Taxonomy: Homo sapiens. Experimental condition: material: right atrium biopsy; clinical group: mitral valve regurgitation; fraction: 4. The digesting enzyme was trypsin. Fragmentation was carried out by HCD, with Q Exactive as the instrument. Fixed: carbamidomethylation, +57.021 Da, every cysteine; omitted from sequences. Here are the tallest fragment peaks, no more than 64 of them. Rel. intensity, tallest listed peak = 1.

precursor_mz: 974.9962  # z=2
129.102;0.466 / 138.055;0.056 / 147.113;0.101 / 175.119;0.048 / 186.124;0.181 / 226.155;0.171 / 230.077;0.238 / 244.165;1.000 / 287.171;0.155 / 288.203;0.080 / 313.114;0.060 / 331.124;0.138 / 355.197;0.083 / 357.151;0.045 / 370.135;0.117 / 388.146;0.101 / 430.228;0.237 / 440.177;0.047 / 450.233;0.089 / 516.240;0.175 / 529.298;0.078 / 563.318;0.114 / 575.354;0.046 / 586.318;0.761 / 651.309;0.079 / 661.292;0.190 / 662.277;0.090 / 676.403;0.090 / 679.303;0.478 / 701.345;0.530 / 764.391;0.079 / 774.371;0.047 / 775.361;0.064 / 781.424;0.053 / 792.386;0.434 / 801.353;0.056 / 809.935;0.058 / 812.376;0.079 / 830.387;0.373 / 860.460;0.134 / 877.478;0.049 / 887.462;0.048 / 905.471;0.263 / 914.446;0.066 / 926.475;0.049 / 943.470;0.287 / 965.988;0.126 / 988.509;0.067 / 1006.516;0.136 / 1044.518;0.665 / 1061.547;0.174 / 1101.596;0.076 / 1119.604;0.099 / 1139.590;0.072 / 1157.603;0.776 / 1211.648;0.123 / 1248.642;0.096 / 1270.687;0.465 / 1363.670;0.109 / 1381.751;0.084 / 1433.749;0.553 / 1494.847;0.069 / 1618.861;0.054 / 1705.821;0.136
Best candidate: NDTGKYILTIEN[+0.9840]GVGEPK (99%)
Chemical formula: C85H137N21O31
Error: -0.6 ppm
Bonds covered: 15 of 17
Protein: Titin (TTN, Q8WZ42)
Protein positions: 28264-28281
Protein's organism: Homo sapiens
Residues whose order the peaks leave open: N1-D2, G15-E16
Ions assigned:
| m/z | ion |
|---|---|
| 129.102 | y1-H2O+ |
| 147.113 | y1+ |
| 186.124 | internal GK |
| 226.155 | y2-H2O+ |
| 230.077 | b2+ |
| 244.165 | y2+ |
| 287.171 | internal TGK |
| 313.114 | b3-H2O+ |
| 331.124 | b3+ |
| 355.197 | y3-H2O+ |
| 370.135 | b4-H2O+ |
| 388.146 | b4+ |
| 430.228 | y4+ |
| 450.233 | internal TGKY |
| 516.240 | b5+ |
| 529.298 | y5+ |
| 586.318 | y6+ |
| 651.309 | a6+ |
| 661.292 | b6-H2O+ |
| 662.277 | b6-NH3+ |
| 679.303 | b6+ |
| 701.345 | y7+ |
| 764.391 | a7+ |
| 774.371 | b7-H2O+ |
| 775.361 | b7-NH3+ |
| 781.424 | y14++ |
| 792.386 | b7+ |
| 809.935 | y15++ |
| 812.376 | y8-H2O+ |
| 830.387 | y8+ |
| 860.460 | y16++ |
| 877.478 | a8+ |
| 887.462 | b8-H2O+ |
| 905.471 | b8+ |
| 943.470 | y9+ |
| 965.988 | precursor-H2O++ |
| 988.509 | b9-H2O+ |
| 1006.516 | b9+ |
| 1044.518 | y10+ |
| 1101.596 | b10-H2O+ |
| 1119.604 | b10+ |
| 1139.590 | y11-H2O+ |
| 1157.603 | y11+ |
| 1248.642 | b11+ |
| 1270.687 | y12+ |
| 1363.670 | b12+ |
| 1433.749 | y13+ |
| 1618.861 | y15+ |
| 1705.821 | b16+ |